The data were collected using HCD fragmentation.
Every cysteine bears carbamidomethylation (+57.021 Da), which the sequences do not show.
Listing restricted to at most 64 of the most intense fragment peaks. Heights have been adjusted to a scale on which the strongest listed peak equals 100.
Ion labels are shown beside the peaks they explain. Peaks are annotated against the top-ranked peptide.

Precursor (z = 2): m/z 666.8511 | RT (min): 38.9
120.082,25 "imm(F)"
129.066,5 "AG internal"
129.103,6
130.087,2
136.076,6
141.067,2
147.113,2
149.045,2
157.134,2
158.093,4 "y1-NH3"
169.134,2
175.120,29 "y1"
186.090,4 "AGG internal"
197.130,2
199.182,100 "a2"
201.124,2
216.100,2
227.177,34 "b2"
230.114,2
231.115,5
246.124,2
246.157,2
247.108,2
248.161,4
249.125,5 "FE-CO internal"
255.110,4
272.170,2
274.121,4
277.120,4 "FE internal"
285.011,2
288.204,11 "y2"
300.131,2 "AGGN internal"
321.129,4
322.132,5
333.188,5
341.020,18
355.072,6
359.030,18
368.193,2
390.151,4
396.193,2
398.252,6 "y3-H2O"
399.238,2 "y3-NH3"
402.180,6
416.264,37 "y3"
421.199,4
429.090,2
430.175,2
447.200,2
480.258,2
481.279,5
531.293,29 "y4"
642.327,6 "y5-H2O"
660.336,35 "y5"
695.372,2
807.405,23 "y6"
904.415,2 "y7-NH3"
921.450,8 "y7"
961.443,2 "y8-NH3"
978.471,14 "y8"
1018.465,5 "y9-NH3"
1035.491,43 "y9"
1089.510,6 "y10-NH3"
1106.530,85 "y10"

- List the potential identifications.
  LIAGGNFEDQLR
Probability: 99%

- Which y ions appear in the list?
  y1, y2, y3, y4, y5, y6, y7, y8, y9 and y10.